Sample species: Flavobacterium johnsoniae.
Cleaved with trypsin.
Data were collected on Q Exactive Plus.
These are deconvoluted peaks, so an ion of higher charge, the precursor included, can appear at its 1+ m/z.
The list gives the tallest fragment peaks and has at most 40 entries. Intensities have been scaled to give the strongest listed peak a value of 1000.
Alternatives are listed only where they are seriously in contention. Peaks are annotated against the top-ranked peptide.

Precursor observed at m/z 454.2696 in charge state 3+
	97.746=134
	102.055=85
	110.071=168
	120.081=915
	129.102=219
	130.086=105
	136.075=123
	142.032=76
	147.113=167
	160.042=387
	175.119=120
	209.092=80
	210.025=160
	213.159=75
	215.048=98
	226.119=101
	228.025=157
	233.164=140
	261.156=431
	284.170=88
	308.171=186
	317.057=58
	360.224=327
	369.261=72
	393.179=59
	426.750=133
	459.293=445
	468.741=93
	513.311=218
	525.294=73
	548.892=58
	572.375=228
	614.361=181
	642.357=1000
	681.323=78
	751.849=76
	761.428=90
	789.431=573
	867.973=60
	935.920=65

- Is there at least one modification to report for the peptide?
  No reportable modification.

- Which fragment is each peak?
  * 147.11 = y1
* 261.16 = y2
* 360.22 = y3
* 459.29 = y4
* 572.38 = y5
* 369.26 = b3
* 513.31 = b5
* 642.36 = b6
* 789.43 = b7
* 129.10 = y1-H2O
* 130.09 = y1-NH3
* 120.08 = b2-NH3++
* 614.36 = a6
* 761.43 = a7
* 213.16 = int(VL)
* 102.06 = imm E

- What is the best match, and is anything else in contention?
  #1 RVLSGEFIVVNK, 99%

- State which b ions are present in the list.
  b3, b5, b6 and b7.

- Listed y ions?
  y1, y2, y3, y4 and y5.

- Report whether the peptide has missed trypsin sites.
  Cleavage was missed after R1, for a total of 1.

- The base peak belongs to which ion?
  The signal at m/z 642.357 is annotated b6: the first 6 residues (RVLSGE), charge 1+.